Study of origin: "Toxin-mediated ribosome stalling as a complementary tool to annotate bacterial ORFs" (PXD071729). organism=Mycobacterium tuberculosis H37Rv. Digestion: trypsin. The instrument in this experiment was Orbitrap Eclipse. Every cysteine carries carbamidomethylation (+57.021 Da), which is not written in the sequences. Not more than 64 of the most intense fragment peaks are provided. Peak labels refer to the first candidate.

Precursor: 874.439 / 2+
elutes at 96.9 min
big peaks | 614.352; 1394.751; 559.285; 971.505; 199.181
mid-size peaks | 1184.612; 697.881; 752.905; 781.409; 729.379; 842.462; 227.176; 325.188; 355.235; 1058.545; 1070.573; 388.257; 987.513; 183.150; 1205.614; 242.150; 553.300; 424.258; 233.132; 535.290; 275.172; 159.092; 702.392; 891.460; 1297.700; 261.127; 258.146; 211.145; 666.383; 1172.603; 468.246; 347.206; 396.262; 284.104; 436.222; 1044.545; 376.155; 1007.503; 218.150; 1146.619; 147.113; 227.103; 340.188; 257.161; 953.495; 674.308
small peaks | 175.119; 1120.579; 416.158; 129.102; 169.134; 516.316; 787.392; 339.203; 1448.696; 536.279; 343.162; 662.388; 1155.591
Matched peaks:
147.113: y1
218.150: y2
388.257: y4
516.316: y5
702.392: y6
1044.545: y9
1172.603: y10
261.127: b2
376.155: b3
129.102: y1-H2O
1155.591: y10-NH3
233.132: a2
159.092: Imm-W
Top candidate: M[+15.9949]LDSLQDQVWQAVAK
Est. probability: 90%
Elemental formula: C76H122N20O25S; Explained intensity: 11%; Bonds covered: 9 of 14; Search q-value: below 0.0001; Source protein: Possible protease IV SppA (Endopeptidase IV) (Signal peptide peptidase) (sppA, P95072); Observed mass: 1746.863 Da; Stretches of unproven order: M1-L2, S4-L5, D7-V9, A12-V13
Likely interfering peptide: WNDQFALSLDPDTAR (2+, m/z 874.92): y1 175.119, y3 347.206, b3 416.158, y5 559.285, y6 674.308, y7 787.392, y9 987.513, y10 1058.545, y11 1205.614, y13 1448.696